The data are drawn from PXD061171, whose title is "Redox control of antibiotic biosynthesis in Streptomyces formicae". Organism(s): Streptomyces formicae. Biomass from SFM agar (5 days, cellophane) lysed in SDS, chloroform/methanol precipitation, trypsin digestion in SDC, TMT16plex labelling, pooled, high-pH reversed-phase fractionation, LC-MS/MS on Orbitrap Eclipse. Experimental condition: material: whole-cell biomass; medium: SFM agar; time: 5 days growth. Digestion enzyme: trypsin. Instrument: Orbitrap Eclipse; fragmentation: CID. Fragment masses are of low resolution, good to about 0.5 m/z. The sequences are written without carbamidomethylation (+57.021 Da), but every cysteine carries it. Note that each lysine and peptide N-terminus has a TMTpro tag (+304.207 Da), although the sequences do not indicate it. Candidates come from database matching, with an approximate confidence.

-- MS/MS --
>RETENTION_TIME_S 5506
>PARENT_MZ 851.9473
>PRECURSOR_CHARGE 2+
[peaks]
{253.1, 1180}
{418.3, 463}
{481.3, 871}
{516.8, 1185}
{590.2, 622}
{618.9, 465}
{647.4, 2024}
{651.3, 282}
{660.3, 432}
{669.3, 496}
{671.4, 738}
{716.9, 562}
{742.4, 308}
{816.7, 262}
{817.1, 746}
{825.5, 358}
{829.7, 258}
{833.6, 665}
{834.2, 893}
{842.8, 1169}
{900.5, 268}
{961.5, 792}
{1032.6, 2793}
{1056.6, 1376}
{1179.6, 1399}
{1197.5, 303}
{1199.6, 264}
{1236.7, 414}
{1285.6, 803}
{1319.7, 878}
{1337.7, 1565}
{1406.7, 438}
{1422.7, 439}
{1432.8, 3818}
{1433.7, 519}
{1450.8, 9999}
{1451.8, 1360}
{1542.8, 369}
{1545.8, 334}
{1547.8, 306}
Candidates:
#1 LGGDWGAAFGTLPH (prob. 99%)
Elemental formula: C73[13C]7H116N18[15N]2O21; Calculated monoisotopic mass: 1701.8799 Da; Explained intensity: 78%; Bonds covered: 10 of 13; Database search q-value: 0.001; From protein: Acyl-CoA dehydrogenase (KY5_6350c, A0A291QII2); Position in protein: 516-529; Taxon: Streptomyces formicae; Peptide ends: one end was not made by the enzyme; Order taken from the database: G2-D4, G6-A7
Annotated peaks: 253.1 y2 | 671.4 y6 | 742.4 y7 | 1056.6 y10 | 1285.6 y13 | 418.3 b1 | 647.4 b4 | 833.6 b5 | 961.5 b7 | 1032.6 b8 | 1179.6 b9 | 1236.7 b10 | 1337.7 b11 | 1450.8 b12 | 1547.8 b13 | 1319.7 b11-H2O | 1432.8 b12-H2O | 1422.7 a12 | 842.8 prec-H2O(2+) | 1433.7 b12-H2O isotope | 1451.8 b12 isotope